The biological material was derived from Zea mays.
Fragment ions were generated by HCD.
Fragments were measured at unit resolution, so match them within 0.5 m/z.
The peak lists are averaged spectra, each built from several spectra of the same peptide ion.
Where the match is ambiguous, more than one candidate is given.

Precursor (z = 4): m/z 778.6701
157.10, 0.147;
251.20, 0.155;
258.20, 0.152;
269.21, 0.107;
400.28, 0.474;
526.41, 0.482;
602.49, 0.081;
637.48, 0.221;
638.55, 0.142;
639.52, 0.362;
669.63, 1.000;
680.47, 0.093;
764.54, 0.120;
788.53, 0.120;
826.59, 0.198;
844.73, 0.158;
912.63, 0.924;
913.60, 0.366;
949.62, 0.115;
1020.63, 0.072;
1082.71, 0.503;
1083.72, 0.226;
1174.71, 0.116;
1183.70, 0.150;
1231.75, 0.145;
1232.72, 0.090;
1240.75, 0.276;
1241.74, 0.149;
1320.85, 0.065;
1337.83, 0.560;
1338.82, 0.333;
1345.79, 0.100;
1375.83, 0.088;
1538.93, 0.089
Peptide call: VGWGPNGLLVHSGSLVNSPGTGLSSVIHIEK (confidence 90%)
Chemical formula: C139H223N39O42; Calculated mass: 3110.6513 Da; Residues the ladder does not order: V1-G2, W3-G4, P5-V16, G22-L23, S24-V26, H28-K31
Fragment ions: {"669.63": "y13²⁺", "912.63": "y8", "1337.83": "y13", "1082.71": "y10", "526.41": "y4", "400.28": "b4", "913.60": "y8+i", "639.52": "y5", "1338.82": "y13+i", "1240.75": "y12", "1083.72": "y10+i", "844.73": "b17²⁺", "258.20": "y2-H2O", "1183.70": "y11", "1241.74": "y12+i", "157.10": "b2", "764.54": "b8-NH3", "1538.93": "y15", "1320.85": "y13-NH3"}